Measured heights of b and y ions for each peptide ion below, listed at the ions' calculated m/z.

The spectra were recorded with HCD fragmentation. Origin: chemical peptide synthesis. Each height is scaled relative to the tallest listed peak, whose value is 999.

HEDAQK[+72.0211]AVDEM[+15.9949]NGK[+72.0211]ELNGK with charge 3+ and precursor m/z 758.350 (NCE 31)
147.1128 268 (y1)
204.1343 385 (y2)
216.1343 12 (y4^2+)
267.1088 127 (b2)
318.1772 422 (y3)
380.7136 20 (y6^2+)
382.1357 51 (b3)
391.1774 999 (b6^2+)
426.6960 260 (b7^2+)
431.2613 142 (y4)
453.1729 144 (b4)
466.2458 70 (y8^2+)
539.7635 69 (y9^2+)
560.3038 202 (y5)
581.2314 382 (b5)
598.2650 667 (b10^2+)
604.2848 31 (y10^2+)
760.4199 300 (y6)
781.3475 656 (b6)
817.4414 183 (y7)
852.3846 625 (b7)
931.4843 206 (y8)
951.4531 352 (b8)
1066.4800 203 (b9)
1078.5198 34 (y9)
1195.5226 45 (b10)
1207.5624 76 (y10)
1322.5892 193 (y11)
1713.7384 13 (b14)

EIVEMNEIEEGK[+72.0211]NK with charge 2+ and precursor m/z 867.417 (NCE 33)
147.1128 481 (y1)
243.1339 999 (b2)
261.1557 479 (y2)
342.2024 325 (b3)
461.2718 169 (y3)
518.2933 571 (y4)
647.3359 511 (y5)
776.3785 787 (y6)
889.4625 738 (y7)
1018.5051 548 (y8)
1132.5481 784 (y9)
1263.5885 692 (y10)
1392.6311 417 (y11)
1491.6996 327 (y12)

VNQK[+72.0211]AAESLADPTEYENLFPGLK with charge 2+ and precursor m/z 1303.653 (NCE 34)
147.1128 75 (y1)
214.1186 96 (b2)
260.1969 57 (y2)
317.2183 80 (y3)
342.1772 185 (b3)
414.2711 999 (y4)
542.2933 204 (b4)
561.3395 292 (y5)
613.3304 83 (b5)
684.3675 72 (b6)
788.4665 92 (y7)
1080.5724 113 (y9)
1084.5634 83 (b10)
1407.7155 264 (y12)
1522.7424 110 (y13)
1793.8956 75 (y16)

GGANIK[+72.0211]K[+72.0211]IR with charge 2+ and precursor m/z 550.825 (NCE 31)
115.0502 59 (b2)
175.1190 587 (y1)
186.0873 244 (b3)
288.2030 258 (y2)
300.1302 225 (b4)
344.7213 9 (y4^2+)
401.2633 61 (y5^2+)
407.2269 44 (b7^2+)
413.2143 150 (b5)
458.2847 49 (y6^2+)
463.7689 4 (b8^2+)
488.3191 450 (y3)
522.3140 1 (y8^2+)
613.3304 22 (b6)
688.4352 999 (y4)
801.5193 307 (y5)
813.4465 28 (b7)
915.5622 160 (y6)
926.5306 64 (b8)
986.5993 9 (y7)

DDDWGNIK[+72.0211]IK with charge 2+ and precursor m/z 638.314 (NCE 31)
147.1128 294 (y1)
231.0612 415 (b2)
260.1969 162 (y2)
346.0881 332 (b3)
372.7343 3 (y6^2+)
460.3130 324 (y3)
465.7740 28 (y7^2+)
523.2875 5 (y8^2+)
532.1674 42 (b4)
573.3970 137 (y4)
580.8010 4 (y9^2+)
589.1889 28 (b5)
687.4399 146 (y5)
703.2318 23 (b6)
744.4614 999 (y6)
816.3159 36 (b7)
930.5407 207 (y7)
1016.4319 12 (b8)
1045.5676 87 (y8)
1129.5160 9 (b9)
1160.5946 2 (y9)

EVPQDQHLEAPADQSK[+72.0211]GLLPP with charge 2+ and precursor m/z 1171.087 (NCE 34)
116.0706 91 (y1)
213.1234 999 (y2)
326.2074 39 (y3)
834.3741 29 (b7)
947.4581 33 (b8)
1076.5007 66 (b9)
1147.5378 120 (b10)
1430.6547 27 (b13)

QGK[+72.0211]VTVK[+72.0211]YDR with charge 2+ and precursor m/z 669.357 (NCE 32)
175.1190 244 (y1)
186.0873 60 (b2)
290.1459 96 (y2)
343.1976 10 (b6^2+)
386.2034 242 (b3)
427.2243 10 (y6^2+)
453.2092 209 (y3)
476.7585 5 (y7^2+)
485.2718 24 (b4)
576.8166 17 (y8^2+)
582.3008 2 (b9^2+)
586.3195 11 (b5)
653.3253 420 (y4)
685.3879 2 (b6)
752.3937 340 (y5)
853.4414 999 (y6)
885.5040 3 (b7)
952.5098 531 (y7)
1152.6259 124 (y8)
1163.5942 3 (b9)
1209.6473 82 (y9)

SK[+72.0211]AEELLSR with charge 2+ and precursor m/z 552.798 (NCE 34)
175.1190 153 (y1)
262.1510 57 (y2)
288.1554 225 (b2)
359.1925 101 (b3)
375.2350 88 (y3)
409.2243 3 (y7^2+)
488.2351 12 (b4)
488.3191 100 (y4)
509.2824 12 (y8^2+)
617.2777 6 (b5)
617.3617 143 (y5)
730.3618 7 (b6)
746.4043 304 (y6)
817.4414 999 (y7)
1017.5575 10 (y8)

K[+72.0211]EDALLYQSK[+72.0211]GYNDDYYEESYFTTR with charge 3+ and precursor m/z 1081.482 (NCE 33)
175.1190 649 (y1)
330.1660 292 (b2)
377.2143 379 (y3)
445.1929 525 (b3)
516.2300 294 (b4)
524.2827 379 (y4)
629.3141 430 (b5)
687.3461 450 (y5)
742.3981 326 (b6)
774.3781 690 (y6)
903.4207 857 (y7)
1032.4633 999 (y8)
1195.5266 982 (y9)
1358.5900 514 (y10)
1473.6168 414 (y11)
1702.6868 437 (y13)